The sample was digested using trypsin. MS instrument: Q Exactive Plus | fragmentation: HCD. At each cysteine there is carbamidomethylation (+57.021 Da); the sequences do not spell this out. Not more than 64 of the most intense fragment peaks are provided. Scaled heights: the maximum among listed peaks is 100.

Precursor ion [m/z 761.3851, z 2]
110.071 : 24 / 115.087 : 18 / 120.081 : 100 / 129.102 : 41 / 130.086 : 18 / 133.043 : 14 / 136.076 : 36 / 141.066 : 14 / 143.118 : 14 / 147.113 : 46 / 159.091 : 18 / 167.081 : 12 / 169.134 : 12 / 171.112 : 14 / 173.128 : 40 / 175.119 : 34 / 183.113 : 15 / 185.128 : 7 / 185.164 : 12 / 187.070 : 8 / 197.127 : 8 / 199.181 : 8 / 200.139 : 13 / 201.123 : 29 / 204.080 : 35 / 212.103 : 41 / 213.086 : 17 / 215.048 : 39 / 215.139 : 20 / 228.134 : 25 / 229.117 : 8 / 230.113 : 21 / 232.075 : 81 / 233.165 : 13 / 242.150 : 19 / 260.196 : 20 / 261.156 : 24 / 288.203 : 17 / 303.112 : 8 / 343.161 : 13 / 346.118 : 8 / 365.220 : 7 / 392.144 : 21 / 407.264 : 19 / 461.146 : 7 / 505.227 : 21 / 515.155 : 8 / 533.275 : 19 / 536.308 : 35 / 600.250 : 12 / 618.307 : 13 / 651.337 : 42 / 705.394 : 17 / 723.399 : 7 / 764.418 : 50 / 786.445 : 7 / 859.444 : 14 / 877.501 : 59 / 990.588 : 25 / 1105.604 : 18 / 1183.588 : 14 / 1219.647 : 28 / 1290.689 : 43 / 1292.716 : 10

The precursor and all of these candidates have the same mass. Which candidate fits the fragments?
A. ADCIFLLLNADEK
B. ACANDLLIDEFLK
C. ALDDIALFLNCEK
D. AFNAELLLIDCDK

Option B. The matched b and y ions number 2 for A, 13 for B, 3 for C and 1 for D.

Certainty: firm, 99%
Fragment matches:
120.08: imm. F
129.10: y1-H2O
130.09: y1-NH3
133.04: imm. C(cam)
147.11: y1
201.12: internal-DL-CO
204.08: a2
229.12: internal-DL
232.08: b2
260.20: y2
303.11: b3
343.16: internal-NDL
346.12: internal-CAN
392.14: internal-DEF
407.26: y3
461.15: internal-CAND
505.23: internal-IDEF
515.16: b5-NH3
536.31: y4
651.34: y5
764.42: y6
877.50: y7
990.59: y8
1105.60: y9
1219.65: y10
1290.69: y11